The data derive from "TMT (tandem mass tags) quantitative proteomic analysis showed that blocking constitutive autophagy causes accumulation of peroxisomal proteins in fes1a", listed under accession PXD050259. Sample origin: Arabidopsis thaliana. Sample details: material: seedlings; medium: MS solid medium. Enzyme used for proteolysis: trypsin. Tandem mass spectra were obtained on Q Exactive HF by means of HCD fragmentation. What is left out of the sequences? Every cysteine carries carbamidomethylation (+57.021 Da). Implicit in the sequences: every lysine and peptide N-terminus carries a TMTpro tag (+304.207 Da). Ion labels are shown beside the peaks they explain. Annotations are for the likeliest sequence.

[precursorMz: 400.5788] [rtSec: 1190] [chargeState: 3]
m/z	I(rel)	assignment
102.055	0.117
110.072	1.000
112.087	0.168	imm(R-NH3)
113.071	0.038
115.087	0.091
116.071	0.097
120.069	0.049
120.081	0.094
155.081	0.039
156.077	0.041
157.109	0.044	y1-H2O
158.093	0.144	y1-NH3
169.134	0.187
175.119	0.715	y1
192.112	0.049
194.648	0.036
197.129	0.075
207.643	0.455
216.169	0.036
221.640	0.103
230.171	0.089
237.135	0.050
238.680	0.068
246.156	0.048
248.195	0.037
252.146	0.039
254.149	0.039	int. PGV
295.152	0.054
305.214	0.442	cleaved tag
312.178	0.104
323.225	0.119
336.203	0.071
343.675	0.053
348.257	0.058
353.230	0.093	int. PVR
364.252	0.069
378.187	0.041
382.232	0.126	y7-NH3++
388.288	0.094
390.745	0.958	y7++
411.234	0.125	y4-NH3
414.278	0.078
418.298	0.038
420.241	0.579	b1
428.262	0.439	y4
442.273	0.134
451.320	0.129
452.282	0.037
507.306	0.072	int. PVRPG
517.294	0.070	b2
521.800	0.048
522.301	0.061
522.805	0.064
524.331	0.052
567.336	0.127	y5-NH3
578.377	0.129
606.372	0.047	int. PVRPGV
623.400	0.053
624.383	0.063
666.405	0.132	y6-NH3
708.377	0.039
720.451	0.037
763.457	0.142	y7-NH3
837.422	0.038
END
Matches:
* DPVRPGVR (prob. 99%)
PTMs: only the fixed ones; Elemental formula: C46[13C]7H91N15[15N]2O14; Calculated mass: 1198.7107 Da; Explained intensity: 50%; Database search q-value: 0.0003; Residues whose order the peaks leave open: V3-R4, P5-V7